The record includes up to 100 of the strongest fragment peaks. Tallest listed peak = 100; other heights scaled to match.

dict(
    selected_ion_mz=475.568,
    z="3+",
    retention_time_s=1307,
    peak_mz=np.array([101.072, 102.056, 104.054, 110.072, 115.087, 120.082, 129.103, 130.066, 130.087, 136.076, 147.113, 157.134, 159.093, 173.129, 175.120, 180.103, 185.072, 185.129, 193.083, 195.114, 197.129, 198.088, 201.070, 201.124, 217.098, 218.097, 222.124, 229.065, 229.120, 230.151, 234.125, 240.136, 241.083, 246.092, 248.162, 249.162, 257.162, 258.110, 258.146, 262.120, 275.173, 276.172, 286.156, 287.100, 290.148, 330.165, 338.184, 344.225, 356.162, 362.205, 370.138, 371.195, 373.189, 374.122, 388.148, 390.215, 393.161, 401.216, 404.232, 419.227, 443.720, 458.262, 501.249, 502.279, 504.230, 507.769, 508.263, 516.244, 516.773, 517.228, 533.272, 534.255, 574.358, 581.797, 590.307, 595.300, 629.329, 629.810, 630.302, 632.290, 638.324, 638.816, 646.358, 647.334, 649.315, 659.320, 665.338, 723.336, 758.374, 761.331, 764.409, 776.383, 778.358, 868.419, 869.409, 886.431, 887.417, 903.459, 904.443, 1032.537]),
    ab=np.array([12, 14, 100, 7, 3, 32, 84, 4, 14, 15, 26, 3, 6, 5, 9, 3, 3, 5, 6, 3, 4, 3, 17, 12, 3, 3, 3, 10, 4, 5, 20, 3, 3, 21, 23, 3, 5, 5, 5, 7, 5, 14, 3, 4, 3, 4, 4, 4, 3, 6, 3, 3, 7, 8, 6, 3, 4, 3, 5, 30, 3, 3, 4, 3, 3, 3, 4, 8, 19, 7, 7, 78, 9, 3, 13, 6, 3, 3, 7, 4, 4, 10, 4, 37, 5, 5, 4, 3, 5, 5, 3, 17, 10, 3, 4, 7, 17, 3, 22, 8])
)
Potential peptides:
1. MNFKQELN(deam)GNTK (prob. 0.99)
Modifications: deamidation on N8; Calculated monoisotopic mass: 1423.6766 Da; Matched intensity: 78%; Cleavages seen: 10 of 11; Protein match: Apolipoprotein B-100 (APOB, P04114); Residues: 3438-3449; Order not fixed by the main ion series: M1-N2
Fragment ions:
101.072	imm(Q)
102.056	imm(E)
104.054	imm(M)
120.082	imm(F)
129.103	y1-H2O
130.087	y1-NH3
147.113	y1
201.124	int. LN(deam)-CO
218.097	a2
229.065	b2-NH3
229.120	int. LN(deam)
230.151	y2-H2O
234.125	int. NF-CO
246.092	b2
248.162	y2
257.162	int. KQ
258.110	int. QE
262.120	int. NF
276.172	int. FK
287.100	int. N(deam)GN
362.205	y3
371.195	int. QEL
388.148	int. N(deam)GNT
390.215	int. NFK
393.161	b3
401.216	y4-H2O
404.232	int. FKQ
419.227	y4
443.720	y8-H2O²⁺
504.230	b4-NH3
507.769	y9-H2O²⁺
508.263	y9-NH3²⁺
516.244	y5-H2O
516.773	y9²⁺
517.228	y5-NH3
533.272	int. FKQE
534.255	y5
581.797	y10-NH3²⁺
590.307	y10²⁺
629.329	y6-H2O
632.290	b5-NH3
638.324	y11-H2O²⁺
638.816	y11-NH3²⁺
647.334	y6
649.315	b5
758.374	y7-H2O
761.331	b6-NH3
776.383	y7
778.358	b6
886.431	y8-H2O
887.417	y8-NH3
904.443	y8
1032.537	y9

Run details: Source species: Homo sapiens. Conditions of this sample: material: blood plasma; clinical group: obesity; extract: undepleted plasma digest. Digest: trypsin. Precursors were fragmented using HCD.